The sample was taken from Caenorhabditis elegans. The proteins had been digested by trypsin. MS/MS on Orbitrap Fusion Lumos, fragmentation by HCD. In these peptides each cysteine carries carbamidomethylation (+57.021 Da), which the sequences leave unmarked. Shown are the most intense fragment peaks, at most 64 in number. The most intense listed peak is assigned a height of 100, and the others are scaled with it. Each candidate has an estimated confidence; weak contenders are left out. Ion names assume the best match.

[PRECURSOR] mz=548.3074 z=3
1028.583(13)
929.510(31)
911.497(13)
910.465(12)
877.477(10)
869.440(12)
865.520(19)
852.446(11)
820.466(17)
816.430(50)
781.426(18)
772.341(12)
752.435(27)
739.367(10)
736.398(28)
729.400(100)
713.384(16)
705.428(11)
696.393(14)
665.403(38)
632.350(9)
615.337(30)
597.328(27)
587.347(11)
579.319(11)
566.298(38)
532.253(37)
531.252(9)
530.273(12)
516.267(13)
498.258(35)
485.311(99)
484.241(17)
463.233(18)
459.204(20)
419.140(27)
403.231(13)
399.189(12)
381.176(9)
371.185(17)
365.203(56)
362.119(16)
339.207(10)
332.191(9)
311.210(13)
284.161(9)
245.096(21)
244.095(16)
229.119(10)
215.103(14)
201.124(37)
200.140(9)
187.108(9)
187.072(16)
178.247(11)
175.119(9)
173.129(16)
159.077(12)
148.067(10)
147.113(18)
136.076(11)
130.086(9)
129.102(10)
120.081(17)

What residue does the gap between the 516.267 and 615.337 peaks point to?
The match is valine (V): gap 99.070, residue mass 99.068.

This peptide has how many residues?
16 residues in total.

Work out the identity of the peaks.
729.400 [y(7)] | 485.311 [y(5)] | 365.203 [y(7)++] | 816.430 [y(8)] | 665.403 [y(7)-CH4SO] | 201.124 [internal-LS] | 498.258 [b(5)-H2O] | 929.510 [y(9)] | 615.337 [b(6)] | 597.328 [b(6)-H2O] | 752.435 [y(8)-CH4SO] | 245.096 [internal-PM[Oxidation]] | 865.520 [y(9)-CH4SO] | 147.113 [y(1)] | 173.129 [internal-LS-CO] | 215.103 [b(2)] | 696.393 [b(7)-H2O] | 516.267 [b(5)] | 911.497 [y(9)-H2O] | 1028.583 [y(10)] | 129.102 [y(1)-H2O] | 229.119 [internal-DL] | 130.086 [y(1)-NH3] | 632.350 [y(6)] | 187.108 [a(2)]

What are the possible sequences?
VDLSTVVLSPM[Oxidation]PGAIK (very strong)

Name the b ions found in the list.
b2, b5 and b6.

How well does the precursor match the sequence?
The calculated m/z comes out at 548.3077, for an error of -0.5 ppm.

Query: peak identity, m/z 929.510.
mz=929.510; ion=y(9); description=the last 9 residues (LSPMPGAIK), charge 1+